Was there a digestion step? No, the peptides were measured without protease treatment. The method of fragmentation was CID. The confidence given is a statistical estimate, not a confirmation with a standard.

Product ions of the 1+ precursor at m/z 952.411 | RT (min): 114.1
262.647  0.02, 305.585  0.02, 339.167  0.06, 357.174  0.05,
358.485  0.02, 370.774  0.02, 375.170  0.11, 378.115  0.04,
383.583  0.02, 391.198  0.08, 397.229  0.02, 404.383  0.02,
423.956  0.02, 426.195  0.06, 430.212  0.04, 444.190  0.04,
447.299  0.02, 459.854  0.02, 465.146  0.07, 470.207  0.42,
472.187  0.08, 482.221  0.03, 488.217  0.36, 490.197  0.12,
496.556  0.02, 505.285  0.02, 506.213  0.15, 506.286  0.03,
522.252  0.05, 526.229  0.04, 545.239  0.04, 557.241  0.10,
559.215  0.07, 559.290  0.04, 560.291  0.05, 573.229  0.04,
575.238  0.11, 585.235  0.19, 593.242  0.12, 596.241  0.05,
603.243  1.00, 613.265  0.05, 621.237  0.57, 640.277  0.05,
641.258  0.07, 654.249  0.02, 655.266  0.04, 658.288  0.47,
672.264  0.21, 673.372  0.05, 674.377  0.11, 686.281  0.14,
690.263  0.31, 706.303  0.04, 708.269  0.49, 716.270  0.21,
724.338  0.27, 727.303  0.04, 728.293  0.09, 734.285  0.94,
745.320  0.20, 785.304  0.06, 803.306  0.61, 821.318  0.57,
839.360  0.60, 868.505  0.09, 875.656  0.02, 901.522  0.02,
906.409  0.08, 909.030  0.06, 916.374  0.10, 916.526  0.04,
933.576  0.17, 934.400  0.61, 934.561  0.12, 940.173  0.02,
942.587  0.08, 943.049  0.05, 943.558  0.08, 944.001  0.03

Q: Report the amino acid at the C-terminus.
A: L/I, that is, leucine or isoleucine.

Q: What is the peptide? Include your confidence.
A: [+42.0106]-ADKMDMSL - very strong

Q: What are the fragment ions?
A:
b3 357.174
internal DKM 375.170
internal MDM 378.115
internal MDMS 465.146
b4-H2O 470.207
b4 488.217
internal DKMD 490.197
b5-H2O 585.235
y5 596.241
b5 603.243
b6-H2O 716.270
y6 724.338
b6 734.285
b7-H2O 803.306
b7 821.318
y7 839.360
prec-H2O 934.400

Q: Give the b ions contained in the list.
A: b3, b4, b5, b6 and b7.

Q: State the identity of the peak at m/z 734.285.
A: The peak at m/z 734.285 comes from b6, that is, the first 6 residues (ADKMDM), charge 1+.

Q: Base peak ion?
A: The ion b5 accounts for m/z 603.243: the first 5 residues (ADKMD), charge 1+.

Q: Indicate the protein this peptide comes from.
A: THO complex subunit 4 (ALYREF, Q86V81), residues 2 to 9.